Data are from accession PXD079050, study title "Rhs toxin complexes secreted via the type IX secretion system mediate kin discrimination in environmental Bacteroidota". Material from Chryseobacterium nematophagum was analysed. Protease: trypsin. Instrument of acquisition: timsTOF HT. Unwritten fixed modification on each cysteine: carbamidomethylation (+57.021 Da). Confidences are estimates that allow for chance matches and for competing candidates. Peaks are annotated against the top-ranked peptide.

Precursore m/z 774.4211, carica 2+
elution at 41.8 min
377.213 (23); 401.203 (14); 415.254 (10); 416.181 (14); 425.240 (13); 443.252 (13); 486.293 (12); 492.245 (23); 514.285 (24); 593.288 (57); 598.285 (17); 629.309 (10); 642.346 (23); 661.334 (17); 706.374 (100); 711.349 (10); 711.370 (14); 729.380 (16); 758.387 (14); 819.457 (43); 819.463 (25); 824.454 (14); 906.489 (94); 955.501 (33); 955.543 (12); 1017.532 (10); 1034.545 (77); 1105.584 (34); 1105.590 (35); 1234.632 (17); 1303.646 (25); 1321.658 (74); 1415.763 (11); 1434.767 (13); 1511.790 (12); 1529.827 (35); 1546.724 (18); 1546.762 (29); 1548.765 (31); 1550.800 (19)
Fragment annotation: y3 +TTR = 377.213, y4 +D = 492.245, y5 +T = 593.288, y6 +L = 706.374, y7 +L = 819.457, y8 +S = 906.489, y9 +Q = 1034.545, y10 +A = 1105.584, y11 +E = 1234.632, y12 +S = 1321.658, y12^2 = 661.334, y13 +I = 1434.767, b4 = 443.252, b5 +A = 514.285, b6 +Q = 642.346, b7 +S = 729.380, b9 +LL = 955.543, y9-NH3 = 1017.532, y12-H2O = 1303.646, b4-H2O = 425.240, b7-H2O = 711.370, b8-H2O = 824.454, a4 = 415.254, a5 = 486.293, int. ISEA = 401.203, int. SEAQ = 416.181
Hits:
#1 IISEAQSLLTDTTR 0.99
Mods: none
Calculated mass: 1546.8203 Da
Backbone bonds with an ion: 11 of 13